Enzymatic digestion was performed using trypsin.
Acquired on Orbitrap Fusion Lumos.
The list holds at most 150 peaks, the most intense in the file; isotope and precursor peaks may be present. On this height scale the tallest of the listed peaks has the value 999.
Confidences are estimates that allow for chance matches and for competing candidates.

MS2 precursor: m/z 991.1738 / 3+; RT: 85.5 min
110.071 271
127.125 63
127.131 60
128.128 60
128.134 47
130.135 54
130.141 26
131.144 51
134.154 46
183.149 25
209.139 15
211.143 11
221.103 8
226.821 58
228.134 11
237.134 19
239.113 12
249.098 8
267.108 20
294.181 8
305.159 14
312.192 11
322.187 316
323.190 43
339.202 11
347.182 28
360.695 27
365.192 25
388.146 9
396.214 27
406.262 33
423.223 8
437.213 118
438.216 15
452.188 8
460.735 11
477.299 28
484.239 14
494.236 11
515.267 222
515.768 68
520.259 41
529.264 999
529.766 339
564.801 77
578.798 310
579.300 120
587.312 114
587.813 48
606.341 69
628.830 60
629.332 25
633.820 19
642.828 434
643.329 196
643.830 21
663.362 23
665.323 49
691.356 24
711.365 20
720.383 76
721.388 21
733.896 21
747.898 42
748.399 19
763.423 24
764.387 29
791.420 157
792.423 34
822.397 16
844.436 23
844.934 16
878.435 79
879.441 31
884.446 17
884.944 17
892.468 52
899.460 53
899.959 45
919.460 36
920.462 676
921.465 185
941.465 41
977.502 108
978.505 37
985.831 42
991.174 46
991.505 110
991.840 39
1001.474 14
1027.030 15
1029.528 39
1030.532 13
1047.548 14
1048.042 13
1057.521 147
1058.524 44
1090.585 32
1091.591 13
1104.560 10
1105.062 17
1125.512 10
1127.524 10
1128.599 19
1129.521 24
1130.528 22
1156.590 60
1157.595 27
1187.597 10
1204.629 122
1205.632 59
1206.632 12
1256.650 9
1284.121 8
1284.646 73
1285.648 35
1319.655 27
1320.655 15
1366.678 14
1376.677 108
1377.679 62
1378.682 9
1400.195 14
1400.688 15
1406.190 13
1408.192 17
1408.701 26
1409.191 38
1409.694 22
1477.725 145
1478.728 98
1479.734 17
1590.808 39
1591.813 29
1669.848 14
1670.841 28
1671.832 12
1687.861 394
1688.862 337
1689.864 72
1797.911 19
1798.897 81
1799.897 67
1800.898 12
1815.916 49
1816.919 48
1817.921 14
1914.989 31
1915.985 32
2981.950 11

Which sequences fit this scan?
#1 [TMTpro]-TAEGGAEHVQPITGDNIVNVLDDFR, 0.99

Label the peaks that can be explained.
529.264: b8^2
920.462: b7
642.828: b10^2
1687.861: y15
529.766: b8^2 iso1
1688.862: y15 iso1
322.187: y2
578.798: b9^2
110.071: Imm-H
643.329: b10^2 iso1
921.465: b7 iso1
791.420: b6
1057.521: b8
1477.725: y13
1204.629: y10
579.300: b9^2 iso1
437.213: y3
991.505: parent^3 iso1
1376.677: y12
977.502: y8
1478.728: y13 iso1
1798.897: y16-17
878.435: y7
720.383: b5
1284.646: b10
1689.864: y15 iso2
606.341: b3
1799.897: y16-17 iso1
127.125: tag reporter
1377.679: y12 iso1
127.131: tag reporter
128.128: tag reporter
1156.590: b9
1205.632: y10 iso1
130.135: tag reporter
899.460: y16-18^2
892.468: a7
131.144: tag reporter
665.323: y5
1815.916: y16
1816.919: y16 iso1
128.134: tag reporter
134.154: tag reporter
991.174: parent^3
899.959: y16-18^2 iso1
1058.524: b8 iso1
323.190: y2 iso1
747.898: b12^2
520.259: b8-18^2
941.465: b16^2
1590.808: y14
1029.528: a8
991.840: parent^3 iso2
978.505: y8 iso1
1285.648: b10 iso1
792.423: b6 iso1
406.262: b1
1915.985: y17 iso1
1090.585: y9
1914.989: y17
879.441: y7 iso1
764.387: y6
1591.813: y14 iso1
477.299: b2
1670.841: y15-17
1319.655: y11
1157.595: b9 iso1
130.141: tag reporter
365.192: int. HVQ
183.149: int. PI-28
691.356: b11^2
763.423: a6
663.362: b4
844.436: y15^2
721.388: b5 iso1
643.830: b10^2 iso2
267.108: int. EH
237.134: int. HV
1128.599: a9
1797.911: y16-18
748.399: b12^2 iso1
633.820: b10-18^2
1105.062: b19^2 iso1
884.446: b15^2
1479.734: y13 iso2
884.944: b15^2 iso1
844.934: y15^2 iso1
438.216: y3 iso1
1320.655: y11 iso1
209.139: int. HV-28
1047.548: b18^2
1669.848: y15-18
1817.921: y16 iso2
305.159: y2-17
484.239: int. PITGD
1091.591: y9 iso1
1048.042: b18^2 iso1
1030.532: a8 iso1
239.113: int. EH-28
1671.832: y15-17 iso1
1800.898: y16-17 iso2
1206.632: y10 iso2
339.202: int. QPI
228.134: int. VQ
211.143: int. PI
312.192: int. PIT
494.236: int. EHVQ
1187.597: y10-17
1104.560: b19^2
1256.650: a10
388.146: int. TGDN
1378.682: y12 iso2
249.098: int. EH-18
294.181: int. PIT-18

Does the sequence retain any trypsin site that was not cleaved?
None present.

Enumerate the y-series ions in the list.
y2, y3, y5, y6, y7, y8, y9, y10, y11, y12, y13, y14, y15, y16 and y17.